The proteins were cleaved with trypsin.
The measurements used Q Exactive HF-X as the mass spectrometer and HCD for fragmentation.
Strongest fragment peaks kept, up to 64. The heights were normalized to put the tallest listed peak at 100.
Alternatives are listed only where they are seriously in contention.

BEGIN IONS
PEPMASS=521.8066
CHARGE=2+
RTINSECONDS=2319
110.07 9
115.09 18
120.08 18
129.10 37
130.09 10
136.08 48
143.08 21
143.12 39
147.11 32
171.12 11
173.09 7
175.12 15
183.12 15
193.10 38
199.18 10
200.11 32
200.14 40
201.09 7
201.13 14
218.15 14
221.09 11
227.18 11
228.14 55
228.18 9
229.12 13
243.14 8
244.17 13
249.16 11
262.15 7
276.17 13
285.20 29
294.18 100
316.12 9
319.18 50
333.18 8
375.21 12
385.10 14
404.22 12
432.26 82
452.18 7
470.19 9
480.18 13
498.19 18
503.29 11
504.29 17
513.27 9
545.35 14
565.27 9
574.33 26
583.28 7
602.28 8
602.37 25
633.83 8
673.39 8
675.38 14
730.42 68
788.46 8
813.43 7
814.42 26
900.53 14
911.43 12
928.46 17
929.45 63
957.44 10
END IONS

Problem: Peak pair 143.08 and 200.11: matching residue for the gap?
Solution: Observed difference: 57.03. Matching residue: glycine (G). Residue mass: 57.02.

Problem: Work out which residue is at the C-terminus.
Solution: The residue is lysine (K).

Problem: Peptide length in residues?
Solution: The peptide has 12 residues.

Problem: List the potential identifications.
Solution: {"AAGIGVAVAN[+0.9840]AK": 0.99}

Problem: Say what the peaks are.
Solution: 147.11 -> y1, 218.15 -> y2, 333.18 -> y3, 404.22 -> y4, 503.29 -> y5, 574.33 -> y6, 673.39 -> y7, 730.42 -> y8, 900.53 -> y10, 143.08 -> b2, 200.11 -> b3, 129.10 -> y1-H2O, 130.09 -> y1-NH3, 200.14 -> y2-H2O, 201.13 -> y2-NH3, 115.09 -> a2, 228.14 -> internal-GIG

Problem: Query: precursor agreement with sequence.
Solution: With a calculated m/z of 521.7982, the error comes to +16.1 ppm.

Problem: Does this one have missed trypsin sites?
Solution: It has none.

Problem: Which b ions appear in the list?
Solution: b2 and b3.